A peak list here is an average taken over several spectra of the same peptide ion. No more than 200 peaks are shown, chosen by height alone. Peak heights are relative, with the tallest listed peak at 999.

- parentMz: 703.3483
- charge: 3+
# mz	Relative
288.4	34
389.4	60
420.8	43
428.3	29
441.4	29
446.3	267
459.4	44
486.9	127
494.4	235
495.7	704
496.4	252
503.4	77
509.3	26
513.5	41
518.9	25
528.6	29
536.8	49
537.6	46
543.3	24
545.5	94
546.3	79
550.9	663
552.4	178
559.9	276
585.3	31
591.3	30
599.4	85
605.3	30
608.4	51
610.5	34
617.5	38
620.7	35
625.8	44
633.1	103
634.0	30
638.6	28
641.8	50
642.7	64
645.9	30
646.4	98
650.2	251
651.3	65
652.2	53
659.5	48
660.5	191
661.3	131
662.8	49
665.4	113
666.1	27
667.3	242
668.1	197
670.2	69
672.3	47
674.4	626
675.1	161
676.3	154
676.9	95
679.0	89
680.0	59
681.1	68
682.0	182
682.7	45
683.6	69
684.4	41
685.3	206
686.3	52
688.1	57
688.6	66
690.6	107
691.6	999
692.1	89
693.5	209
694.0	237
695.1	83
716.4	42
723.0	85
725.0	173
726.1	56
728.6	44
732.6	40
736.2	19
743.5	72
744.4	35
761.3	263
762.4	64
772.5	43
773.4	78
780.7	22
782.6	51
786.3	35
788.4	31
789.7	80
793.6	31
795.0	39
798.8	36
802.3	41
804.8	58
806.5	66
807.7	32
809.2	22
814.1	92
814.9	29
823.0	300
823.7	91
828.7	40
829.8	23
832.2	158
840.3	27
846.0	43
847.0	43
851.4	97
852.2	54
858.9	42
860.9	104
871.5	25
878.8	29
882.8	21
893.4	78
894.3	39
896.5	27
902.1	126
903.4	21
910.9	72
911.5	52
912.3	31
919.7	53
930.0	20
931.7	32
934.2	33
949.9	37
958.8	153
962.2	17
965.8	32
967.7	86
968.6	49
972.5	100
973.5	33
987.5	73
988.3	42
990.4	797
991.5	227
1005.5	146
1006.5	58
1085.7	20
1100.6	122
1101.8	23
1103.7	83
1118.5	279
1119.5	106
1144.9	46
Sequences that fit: {"DHFLFTPM[+15.9949]LPSC[+57.0215]TVGTLR": "99%"}
PTMs: oxidation on M8 and carbamidomethylation on C12
Calculated monoisotopic mass: 2107.0231 Da
Share of listed intensity explained: 40%
Protein match: Probable NADH-ubiquinone oxidoreductase C947.15c, mitochondrial (SPBC947.15c, O43090)
Location: 123-140
Taxon: Schizosaccharomyces pombe
Fragment matches: y9 = 990.4, y9++ = 495.7, b9-H2O++ = 550.9, y12++ = 674.4, b14-H2O++ = 823.0, b9 = 1118.5, b9++ = 559.9, y4 = 446.3, b6 = 761.3, y9 13C = 991.5, y10++ = 552.4, y13++ = 725.0, b14++ = 832.2, b8 = 1005.5, b16-H2O++ = 902.1, b9 13C = 1119.5, y6 = 646.4, b15-H2O++ = 851.4, y5 = 545.5, b17++ = 967.7, b12-H2O++ = 723.0, b10-H2O++ = 599.4, y10 = 1103.7, y8 = 893.4, b6 13C = 762.4, b8 13C = 1006.5, y8 13C = 894.3

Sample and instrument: Species sampled: Schizosaccharomyces pombe. The spectra were recorded with CID fragmentation. Fragments were measured at unit resolution, so match them within 0.5 m/z.